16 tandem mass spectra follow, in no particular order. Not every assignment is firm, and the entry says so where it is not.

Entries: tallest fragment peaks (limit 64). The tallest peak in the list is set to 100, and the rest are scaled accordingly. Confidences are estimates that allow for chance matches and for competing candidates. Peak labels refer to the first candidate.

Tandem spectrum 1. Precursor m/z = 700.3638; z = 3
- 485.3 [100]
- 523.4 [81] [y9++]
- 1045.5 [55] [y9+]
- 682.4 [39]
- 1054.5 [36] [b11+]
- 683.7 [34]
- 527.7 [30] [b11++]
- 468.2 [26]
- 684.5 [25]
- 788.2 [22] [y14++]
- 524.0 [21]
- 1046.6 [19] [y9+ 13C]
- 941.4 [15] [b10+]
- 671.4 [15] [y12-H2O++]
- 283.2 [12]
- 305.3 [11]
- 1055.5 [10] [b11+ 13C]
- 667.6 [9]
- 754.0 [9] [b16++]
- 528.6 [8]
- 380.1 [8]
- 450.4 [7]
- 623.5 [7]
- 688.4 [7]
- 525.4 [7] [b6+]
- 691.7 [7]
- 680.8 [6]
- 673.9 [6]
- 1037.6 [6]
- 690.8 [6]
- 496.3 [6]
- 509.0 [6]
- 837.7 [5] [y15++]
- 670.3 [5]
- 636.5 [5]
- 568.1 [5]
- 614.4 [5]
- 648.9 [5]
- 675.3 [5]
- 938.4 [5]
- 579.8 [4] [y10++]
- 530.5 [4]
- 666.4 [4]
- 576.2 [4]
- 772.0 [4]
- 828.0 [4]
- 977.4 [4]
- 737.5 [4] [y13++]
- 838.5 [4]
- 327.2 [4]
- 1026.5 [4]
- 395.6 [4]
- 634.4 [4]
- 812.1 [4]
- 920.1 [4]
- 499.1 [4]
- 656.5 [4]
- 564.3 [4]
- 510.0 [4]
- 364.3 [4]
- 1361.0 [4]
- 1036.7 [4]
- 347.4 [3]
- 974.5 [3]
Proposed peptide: IGSPAVTNSNIPGQGLDW[+31.9898]LK 35%

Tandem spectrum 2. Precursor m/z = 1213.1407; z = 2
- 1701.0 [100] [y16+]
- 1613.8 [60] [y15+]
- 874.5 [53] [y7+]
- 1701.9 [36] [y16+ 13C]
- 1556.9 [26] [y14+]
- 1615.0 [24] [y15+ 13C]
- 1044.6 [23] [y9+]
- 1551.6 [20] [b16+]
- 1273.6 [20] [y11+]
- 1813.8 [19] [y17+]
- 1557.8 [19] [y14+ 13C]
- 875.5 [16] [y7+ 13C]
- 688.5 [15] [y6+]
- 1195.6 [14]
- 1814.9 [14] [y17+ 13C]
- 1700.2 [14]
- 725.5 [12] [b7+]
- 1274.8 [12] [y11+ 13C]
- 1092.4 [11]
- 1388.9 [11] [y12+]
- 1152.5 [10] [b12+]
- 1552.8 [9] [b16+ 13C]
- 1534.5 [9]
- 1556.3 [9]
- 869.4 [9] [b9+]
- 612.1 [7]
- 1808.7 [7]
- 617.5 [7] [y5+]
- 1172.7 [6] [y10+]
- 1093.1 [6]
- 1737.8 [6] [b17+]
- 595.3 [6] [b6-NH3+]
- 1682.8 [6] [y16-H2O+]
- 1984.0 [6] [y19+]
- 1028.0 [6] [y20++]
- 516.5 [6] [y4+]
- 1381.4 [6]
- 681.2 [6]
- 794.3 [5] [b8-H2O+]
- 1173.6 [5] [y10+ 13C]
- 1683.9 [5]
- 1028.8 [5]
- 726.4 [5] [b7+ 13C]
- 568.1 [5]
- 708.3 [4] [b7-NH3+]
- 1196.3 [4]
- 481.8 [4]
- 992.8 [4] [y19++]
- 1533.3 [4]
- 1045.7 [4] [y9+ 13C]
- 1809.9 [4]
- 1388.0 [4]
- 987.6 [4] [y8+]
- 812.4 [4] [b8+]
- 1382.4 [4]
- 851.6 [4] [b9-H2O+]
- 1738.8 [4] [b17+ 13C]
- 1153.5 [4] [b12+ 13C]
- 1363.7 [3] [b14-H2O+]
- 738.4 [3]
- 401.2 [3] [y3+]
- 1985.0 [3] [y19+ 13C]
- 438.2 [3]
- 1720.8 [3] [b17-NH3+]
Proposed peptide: IQEAGLISGPAN[+0.9840]TQGIWATDLLR 90% or IQEAGLISGPANTQ[+0.9840]GIWATDLLR 5%
Too few site-determining ions to place the modification firmly.
Modifications: deamidation on N12

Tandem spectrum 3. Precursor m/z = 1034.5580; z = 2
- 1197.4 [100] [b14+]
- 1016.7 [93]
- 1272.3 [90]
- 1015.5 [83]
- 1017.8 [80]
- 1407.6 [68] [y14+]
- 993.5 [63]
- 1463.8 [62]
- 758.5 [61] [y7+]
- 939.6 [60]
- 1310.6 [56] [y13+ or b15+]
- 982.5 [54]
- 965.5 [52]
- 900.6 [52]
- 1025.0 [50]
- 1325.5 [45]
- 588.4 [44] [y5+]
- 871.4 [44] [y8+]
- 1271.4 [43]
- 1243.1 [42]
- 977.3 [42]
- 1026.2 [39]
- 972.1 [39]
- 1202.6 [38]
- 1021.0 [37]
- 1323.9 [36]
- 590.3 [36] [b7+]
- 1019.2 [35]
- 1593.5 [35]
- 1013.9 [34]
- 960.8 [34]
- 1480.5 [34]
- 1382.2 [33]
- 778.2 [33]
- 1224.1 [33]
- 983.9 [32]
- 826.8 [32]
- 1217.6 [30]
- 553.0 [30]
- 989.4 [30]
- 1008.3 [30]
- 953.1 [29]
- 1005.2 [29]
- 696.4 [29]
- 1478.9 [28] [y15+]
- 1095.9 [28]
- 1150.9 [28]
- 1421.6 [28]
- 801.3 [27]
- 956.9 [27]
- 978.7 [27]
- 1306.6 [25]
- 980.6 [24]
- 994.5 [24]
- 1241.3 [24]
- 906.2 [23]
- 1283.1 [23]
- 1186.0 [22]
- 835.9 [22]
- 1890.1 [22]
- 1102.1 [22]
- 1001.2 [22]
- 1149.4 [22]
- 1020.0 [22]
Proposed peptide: [+27.9949]-TGGTSSAAPVVAGIIGLLNDAR 40%

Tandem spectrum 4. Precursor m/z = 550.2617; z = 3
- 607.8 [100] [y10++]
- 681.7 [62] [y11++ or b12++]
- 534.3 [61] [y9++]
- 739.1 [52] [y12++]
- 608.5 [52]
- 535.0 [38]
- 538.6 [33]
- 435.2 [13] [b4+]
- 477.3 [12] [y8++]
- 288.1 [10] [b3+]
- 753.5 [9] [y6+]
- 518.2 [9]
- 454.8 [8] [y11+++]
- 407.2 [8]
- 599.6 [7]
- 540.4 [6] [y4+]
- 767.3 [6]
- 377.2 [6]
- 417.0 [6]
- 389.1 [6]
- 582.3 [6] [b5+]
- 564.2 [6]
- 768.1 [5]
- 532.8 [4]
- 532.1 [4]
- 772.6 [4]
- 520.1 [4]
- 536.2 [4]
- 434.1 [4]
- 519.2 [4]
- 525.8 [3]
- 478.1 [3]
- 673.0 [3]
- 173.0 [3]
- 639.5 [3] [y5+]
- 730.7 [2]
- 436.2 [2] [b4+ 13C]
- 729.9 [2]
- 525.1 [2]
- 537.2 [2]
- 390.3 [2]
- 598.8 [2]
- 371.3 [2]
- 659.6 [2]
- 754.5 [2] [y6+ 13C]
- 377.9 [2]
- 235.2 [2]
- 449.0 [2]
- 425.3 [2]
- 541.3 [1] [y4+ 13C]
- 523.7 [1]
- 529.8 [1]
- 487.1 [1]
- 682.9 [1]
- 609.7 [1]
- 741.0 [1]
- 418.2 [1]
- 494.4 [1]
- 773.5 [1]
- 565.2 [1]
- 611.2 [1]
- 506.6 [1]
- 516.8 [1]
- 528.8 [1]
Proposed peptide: N[+0.9840]GDFFNSLNVDHIR 98%
Modifications: deamidation on N1

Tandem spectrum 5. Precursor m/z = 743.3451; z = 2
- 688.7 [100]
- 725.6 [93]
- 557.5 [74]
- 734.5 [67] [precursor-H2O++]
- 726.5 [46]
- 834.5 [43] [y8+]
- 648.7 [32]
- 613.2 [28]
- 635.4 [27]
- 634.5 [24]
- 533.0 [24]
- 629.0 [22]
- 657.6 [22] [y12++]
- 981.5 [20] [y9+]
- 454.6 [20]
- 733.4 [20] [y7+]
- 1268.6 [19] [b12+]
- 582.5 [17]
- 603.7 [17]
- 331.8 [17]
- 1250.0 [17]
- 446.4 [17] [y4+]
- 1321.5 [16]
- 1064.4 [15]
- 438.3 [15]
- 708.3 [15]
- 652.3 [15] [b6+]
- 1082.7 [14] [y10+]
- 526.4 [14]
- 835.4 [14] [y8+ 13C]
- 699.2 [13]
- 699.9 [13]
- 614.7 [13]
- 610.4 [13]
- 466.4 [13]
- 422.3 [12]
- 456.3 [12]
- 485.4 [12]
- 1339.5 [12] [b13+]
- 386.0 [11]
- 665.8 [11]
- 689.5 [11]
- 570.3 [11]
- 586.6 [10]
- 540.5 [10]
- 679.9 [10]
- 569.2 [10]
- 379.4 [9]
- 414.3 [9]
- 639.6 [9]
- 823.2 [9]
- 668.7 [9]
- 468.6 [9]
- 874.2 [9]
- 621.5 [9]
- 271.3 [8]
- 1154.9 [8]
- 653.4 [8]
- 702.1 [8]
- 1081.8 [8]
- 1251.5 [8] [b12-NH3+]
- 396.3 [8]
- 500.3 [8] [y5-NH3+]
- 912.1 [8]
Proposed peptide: ATAC[+57.0215]TFTN[+0.9840]TADLAK 50% or ATAC[+57.0215]TFTN[+0.9840]TADIAK 45%
Mass alone cannot separate the I and L versions.

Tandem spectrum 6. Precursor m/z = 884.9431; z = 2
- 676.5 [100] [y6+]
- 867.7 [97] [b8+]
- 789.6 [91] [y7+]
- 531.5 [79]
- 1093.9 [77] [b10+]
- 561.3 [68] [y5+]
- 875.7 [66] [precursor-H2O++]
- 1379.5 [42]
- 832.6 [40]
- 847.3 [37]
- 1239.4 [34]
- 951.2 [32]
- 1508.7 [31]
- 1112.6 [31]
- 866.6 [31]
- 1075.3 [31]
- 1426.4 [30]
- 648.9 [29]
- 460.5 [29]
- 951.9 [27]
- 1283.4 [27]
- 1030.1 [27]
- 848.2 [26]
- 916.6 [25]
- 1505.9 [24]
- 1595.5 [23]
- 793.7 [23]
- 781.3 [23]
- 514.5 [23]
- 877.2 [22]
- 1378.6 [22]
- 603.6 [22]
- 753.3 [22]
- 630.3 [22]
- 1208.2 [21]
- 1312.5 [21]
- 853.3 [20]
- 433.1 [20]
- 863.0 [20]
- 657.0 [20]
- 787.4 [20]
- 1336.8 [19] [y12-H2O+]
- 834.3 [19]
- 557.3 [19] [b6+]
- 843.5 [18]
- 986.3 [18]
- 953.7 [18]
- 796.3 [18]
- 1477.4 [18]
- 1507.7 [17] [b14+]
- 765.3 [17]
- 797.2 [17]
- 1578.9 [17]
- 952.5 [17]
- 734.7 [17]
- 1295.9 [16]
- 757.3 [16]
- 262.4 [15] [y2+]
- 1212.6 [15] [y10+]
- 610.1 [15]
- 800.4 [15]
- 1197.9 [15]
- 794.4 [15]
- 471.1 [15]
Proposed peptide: VVDTAAFM[+31.9898]LIDAVESR 90%
Modifications: dioxidation on M8

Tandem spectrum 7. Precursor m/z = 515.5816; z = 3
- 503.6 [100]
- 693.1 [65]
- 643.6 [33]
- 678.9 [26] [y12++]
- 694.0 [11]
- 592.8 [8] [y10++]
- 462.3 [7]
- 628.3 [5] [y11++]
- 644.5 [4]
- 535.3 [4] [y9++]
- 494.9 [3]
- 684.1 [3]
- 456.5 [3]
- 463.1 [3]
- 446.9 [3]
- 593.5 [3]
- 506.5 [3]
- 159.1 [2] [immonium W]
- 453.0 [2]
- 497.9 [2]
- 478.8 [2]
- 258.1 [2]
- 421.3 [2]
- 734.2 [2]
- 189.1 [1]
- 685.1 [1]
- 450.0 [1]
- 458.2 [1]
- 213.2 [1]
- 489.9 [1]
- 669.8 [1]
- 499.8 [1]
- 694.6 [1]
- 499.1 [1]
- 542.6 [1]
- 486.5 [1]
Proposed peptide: STTADLN[+0.9840]GHVSWQK 70% or STTADLNGHVSWQ[+0.9840]K 15%
Too few site-determining ions to place the modification firmly.

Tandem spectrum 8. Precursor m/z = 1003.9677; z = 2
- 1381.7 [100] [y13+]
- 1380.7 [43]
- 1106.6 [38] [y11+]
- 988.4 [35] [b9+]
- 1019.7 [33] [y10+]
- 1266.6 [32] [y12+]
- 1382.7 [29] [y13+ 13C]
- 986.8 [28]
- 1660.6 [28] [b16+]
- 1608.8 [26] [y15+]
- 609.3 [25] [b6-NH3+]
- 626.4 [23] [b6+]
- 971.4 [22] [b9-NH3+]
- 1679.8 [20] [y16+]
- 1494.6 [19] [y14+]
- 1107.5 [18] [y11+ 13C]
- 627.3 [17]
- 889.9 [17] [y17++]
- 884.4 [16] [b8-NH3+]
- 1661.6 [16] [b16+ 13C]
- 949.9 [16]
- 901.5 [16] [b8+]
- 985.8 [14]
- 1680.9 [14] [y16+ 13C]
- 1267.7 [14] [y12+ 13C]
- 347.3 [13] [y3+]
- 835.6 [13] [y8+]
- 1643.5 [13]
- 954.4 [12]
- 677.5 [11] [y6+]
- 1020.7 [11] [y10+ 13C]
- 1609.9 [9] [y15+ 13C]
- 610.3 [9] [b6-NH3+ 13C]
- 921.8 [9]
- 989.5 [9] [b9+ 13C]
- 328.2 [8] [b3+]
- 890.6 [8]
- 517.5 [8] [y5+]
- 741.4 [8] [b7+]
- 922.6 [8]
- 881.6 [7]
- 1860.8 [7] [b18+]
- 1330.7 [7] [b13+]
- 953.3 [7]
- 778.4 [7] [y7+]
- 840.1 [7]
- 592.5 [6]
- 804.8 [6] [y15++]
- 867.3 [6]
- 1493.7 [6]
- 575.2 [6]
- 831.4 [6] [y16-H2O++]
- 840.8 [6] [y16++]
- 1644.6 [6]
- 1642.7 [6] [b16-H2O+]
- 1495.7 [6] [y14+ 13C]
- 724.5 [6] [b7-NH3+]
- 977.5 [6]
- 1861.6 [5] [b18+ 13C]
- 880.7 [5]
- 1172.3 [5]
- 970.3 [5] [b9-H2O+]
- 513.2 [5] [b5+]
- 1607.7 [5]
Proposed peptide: NNVANIN[+0.9840]C[+57.0215]SPSGTC[+57.0215]GITVK 55% or NNVAN[+0.9840]INC[+57.0215]SPSGTC[+57.0215]GITVK 30%
Too few site-determining ions to place the modification firmly.

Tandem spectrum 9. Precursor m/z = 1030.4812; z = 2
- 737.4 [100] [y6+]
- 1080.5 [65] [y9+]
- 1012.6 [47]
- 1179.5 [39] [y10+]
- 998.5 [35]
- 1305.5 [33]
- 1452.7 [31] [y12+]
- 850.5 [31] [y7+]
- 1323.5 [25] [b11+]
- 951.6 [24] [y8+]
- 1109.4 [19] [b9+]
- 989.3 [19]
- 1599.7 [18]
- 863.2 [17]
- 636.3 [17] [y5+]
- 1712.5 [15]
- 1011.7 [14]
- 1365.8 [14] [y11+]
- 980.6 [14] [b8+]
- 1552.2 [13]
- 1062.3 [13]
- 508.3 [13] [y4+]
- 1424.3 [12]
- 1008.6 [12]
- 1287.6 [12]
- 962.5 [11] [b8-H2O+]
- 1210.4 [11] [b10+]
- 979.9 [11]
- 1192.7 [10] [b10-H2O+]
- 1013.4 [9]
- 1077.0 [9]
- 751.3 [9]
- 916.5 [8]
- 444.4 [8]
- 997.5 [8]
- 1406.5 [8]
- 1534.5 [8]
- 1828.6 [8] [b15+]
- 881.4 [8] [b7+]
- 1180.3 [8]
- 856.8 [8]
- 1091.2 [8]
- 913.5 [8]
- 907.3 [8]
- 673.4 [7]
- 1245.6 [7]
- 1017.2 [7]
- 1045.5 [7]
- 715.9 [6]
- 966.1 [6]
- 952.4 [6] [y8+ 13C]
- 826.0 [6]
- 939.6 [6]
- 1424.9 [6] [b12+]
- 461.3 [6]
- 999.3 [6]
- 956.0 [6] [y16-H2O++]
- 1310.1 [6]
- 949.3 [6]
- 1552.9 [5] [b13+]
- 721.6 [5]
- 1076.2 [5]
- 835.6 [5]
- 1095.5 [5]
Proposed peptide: MSLIM[+31.9898]SWVETITQEM[+15.9949]GR 70% or M[+31.9898]SLIMSWVETITQEM[+15.9949]GR 15%
Too few site-determining ions to place the modification firmly.

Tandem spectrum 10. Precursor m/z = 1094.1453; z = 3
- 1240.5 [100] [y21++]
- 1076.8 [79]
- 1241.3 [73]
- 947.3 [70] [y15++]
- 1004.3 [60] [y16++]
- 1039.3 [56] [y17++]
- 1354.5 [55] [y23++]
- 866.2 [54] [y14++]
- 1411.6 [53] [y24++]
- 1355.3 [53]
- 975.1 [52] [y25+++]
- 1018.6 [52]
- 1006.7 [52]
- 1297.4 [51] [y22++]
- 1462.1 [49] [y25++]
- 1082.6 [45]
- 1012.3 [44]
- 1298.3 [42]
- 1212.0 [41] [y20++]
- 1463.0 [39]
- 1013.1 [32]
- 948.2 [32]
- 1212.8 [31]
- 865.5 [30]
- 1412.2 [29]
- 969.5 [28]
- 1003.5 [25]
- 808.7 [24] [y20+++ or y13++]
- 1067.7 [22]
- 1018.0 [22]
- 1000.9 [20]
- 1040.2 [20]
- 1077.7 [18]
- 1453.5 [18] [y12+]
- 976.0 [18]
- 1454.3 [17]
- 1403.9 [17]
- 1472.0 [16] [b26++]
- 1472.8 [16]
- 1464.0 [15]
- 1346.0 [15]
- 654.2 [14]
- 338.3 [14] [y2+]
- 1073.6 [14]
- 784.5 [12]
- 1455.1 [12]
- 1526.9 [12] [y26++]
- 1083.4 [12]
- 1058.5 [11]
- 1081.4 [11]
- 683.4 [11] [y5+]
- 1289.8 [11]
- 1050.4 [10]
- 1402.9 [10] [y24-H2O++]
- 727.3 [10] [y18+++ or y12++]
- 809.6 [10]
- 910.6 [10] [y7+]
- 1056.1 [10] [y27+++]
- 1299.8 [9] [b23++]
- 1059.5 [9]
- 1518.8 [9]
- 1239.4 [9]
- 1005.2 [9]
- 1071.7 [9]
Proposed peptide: DIETNNNGPFTALYNYM[+15.9949]N[+0.9840]SGHVQTEDYR 50% or DIETNNNGPFTALYNYM[+15.9949]NSGHVQ[+0.9840]TEDYR 35%
Too few site-determining ions to place the modification firmly.

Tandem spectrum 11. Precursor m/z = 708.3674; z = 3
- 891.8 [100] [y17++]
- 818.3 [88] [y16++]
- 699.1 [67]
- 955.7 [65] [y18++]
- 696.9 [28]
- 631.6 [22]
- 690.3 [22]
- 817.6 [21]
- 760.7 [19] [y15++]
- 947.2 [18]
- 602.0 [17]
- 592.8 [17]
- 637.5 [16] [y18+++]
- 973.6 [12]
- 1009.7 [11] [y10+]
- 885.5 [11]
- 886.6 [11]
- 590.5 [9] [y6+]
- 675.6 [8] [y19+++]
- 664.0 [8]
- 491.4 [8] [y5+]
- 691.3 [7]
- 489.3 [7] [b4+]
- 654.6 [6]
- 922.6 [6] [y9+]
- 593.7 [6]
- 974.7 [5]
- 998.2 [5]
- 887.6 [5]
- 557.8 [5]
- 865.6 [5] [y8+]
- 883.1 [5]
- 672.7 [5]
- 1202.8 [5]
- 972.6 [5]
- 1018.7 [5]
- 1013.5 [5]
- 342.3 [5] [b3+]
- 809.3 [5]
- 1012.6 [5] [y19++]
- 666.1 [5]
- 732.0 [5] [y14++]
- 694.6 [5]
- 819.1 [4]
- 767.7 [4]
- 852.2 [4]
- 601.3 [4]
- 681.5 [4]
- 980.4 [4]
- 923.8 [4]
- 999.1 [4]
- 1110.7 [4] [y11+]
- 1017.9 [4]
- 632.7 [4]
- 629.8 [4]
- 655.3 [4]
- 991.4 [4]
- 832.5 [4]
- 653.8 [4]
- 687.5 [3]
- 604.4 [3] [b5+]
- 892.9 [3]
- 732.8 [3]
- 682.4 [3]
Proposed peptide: VNQFN[+0.9840]GRPVTSGFQVSGSIK 95%
Modifications: deamidation on N5

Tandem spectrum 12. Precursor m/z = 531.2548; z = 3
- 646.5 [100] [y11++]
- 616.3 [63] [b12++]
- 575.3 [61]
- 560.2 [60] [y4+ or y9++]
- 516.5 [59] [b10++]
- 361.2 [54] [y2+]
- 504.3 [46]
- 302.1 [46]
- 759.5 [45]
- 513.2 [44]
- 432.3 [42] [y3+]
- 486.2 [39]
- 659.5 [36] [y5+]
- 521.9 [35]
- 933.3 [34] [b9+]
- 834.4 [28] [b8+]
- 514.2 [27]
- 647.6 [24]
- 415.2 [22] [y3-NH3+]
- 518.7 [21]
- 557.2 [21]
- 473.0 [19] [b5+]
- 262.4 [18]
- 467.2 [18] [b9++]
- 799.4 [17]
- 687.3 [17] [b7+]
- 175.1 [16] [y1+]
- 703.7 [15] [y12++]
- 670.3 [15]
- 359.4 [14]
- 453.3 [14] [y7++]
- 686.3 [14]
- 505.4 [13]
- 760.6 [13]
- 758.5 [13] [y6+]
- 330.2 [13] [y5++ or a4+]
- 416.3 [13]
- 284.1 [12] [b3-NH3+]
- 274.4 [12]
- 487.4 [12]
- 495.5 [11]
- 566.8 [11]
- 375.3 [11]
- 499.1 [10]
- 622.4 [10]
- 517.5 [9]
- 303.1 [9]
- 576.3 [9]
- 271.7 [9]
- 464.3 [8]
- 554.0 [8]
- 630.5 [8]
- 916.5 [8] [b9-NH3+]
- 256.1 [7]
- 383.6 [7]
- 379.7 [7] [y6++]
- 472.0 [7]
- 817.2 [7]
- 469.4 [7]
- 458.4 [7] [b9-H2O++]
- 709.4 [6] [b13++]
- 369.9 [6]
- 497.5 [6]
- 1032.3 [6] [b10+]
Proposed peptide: NAN[+0.9840]GDDVFVVQAWR 85% or N[+0.9840]ANGDDVFVVQAWR 10%
Too few site-determining ions to place the modification firmly.
Modifications: deamidation on N3

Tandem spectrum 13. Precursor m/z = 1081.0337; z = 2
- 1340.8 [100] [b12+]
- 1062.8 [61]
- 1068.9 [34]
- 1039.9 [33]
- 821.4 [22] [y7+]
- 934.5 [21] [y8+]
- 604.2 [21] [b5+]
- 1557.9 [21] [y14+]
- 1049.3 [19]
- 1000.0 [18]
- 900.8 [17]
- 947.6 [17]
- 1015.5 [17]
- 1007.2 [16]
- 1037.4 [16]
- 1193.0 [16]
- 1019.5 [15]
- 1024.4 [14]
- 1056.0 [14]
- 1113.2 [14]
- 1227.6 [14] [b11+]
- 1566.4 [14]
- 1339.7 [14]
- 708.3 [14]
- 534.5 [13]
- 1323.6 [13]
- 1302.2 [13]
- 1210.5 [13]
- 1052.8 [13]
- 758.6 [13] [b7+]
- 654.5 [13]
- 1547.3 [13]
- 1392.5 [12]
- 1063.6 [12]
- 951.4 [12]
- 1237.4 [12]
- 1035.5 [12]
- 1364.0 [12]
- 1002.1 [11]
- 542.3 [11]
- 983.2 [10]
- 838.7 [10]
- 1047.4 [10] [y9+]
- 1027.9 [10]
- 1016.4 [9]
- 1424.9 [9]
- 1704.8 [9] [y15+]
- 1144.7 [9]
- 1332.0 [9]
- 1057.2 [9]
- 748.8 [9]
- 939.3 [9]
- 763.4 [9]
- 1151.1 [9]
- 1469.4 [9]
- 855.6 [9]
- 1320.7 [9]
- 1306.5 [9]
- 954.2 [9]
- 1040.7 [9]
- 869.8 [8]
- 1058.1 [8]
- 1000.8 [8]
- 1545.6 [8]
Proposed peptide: ITQNFPGEINLIENAC[+71.0371]NSL 35%

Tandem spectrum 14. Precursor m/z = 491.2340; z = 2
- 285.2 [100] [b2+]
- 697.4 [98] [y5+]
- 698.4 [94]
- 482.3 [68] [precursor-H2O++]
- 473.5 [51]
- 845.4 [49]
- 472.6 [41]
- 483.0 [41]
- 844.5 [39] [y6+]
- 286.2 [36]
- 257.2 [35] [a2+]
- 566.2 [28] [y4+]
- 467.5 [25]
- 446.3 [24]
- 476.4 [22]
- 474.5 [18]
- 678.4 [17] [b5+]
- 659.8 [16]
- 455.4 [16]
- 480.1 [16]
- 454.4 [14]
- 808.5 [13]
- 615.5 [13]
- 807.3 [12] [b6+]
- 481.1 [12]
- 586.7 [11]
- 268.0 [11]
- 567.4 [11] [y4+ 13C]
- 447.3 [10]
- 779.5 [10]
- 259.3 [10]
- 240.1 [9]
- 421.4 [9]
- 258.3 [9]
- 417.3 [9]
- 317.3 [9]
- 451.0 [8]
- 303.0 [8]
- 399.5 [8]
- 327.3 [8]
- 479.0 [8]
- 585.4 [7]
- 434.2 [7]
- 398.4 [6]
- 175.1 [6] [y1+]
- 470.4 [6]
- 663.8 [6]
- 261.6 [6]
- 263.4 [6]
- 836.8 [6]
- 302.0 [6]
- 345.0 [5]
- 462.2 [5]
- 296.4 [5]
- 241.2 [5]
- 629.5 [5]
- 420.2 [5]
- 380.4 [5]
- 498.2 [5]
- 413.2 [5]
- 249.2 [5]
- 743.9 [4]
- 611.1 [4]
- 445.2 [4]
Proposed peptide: HFMVYQ[+0.9840]R 98%
Modifications: deamidation on Q6
Protein: Glucose-methanol-choline oxidoreductase N-terminal domain-containing protein (BN1708_009654, A0A0G4KJM9)

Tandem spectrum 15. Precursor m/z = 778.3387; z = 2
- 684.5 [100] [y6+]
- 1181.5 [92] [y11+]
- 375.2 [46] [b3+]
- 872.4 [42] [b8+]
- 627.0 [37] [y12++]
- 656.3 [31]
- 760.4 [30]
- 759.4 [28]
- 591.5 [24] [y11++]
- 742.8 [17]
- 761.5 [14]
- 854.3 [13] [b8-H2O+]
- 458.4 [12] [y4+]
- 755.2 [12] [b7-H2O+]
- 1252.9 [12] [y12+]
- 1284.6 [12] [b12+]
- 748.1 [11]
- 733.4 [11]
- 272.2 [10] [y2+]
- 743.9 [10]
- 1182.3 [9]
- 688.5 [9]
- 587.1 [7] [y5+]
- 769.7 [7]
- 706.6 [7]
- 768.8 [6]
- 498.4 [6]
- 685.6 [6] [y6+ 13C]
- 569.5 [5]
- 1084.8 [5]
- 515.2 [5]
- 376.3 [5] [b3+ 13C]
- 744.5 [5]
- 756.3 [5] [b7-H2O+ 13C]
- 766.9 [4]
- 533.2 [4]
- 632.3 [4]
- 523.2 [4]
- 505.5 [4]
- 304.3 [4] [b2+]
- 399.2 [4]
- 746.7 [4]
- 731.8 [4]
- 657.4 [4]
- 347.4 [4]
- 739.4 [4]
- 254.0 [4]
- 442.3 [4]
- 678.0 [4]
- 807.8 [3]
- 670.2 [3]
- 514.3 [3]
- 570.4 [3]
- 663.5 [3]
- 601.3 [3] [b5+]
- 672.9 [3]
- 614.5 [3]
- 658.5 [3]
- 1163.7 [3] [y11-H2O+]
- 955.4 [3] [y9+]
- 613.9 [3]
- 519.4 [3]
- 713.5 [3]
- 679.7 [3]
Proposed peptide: C[+57.0215]E[+14.0157]APEGDVPEGEPR 90%
Modifications: carbamidomethylation on C1 and methylation on E2
Protein: AA1-like domain-containing protein (BN1708_007428, A0A0G4M056)

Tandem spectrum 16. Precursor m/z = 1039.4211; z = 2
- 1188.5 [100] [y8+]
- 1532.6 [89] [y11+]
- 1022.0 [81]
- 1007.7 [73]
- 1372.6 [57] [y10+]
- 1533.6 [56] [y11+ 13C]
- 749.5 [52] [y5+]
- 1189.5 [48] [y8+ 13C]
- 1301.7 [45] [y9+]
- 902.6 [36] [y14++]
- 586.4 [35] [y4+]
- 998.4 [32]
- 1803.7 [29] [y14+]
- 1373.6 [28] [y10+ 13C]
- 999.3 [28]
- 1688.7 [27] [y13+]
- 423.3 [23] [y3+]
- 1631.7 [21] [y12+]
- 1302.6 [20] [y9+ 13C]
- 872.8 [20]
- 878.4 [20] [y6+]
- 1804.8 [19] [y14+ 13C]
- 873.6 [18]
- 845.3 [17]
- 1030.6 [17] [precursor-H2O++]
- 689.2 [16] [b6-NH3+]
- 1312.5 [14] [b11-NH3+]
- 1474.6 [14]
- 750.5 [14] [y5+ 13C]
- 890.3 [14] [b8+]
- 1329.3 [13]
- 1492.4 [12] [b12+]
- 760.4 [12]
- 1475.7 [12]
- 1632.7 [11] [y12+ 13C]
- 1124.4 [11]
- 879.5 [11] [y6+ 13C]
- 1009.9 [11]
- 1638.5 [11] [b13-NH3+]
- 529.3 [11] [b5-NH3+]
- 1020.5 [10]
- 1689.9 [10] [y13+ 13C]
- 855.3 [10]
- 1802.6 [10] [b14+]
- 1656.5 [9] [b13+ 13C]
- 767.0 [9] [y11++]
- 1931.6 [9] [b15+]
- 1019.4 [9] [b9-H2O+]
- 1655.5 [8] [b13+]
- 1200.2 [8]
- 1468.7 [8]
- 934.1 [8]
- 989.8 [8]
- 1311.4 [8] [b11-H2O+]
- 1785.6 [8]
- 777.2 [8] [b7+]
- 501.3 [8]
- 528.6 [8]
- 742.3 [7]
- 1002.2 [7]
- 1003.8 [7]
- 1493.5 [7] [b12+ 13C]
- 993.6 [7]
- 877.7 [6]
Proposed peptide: C[+57.0215]NN[+0.9840]GVC[+57.0215]AIM[+15.9949]YEYYFEK 90%
Modifications: carbamidomethylation on C1, deamidation on N3, carbamidomethylation on C6 and oxidation on M9

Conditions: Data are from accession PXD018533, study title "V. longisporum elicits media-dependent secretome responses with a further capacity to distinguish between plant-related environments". In terms of species, the sample is from Verticillium longisporum. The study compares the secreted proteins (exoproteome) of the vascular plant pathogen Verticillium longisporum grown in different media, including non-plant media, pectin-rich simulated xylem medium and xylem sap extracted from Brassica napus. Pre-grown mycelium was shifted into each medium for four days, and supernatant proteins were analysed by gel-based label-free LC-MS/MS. Recorded for this sample: strain: Vl43; material: culture supernatant (exoproteome); medium: simulated xylem medium; time: 4 days in test medium after 4 days pre-culture. The proteins were cleaved with trypsin. The mass spectrometer used was LTQ Orbitrap Velos, with CID as the fragmentation method. Fragment m/z values are accurate only to about 0.5.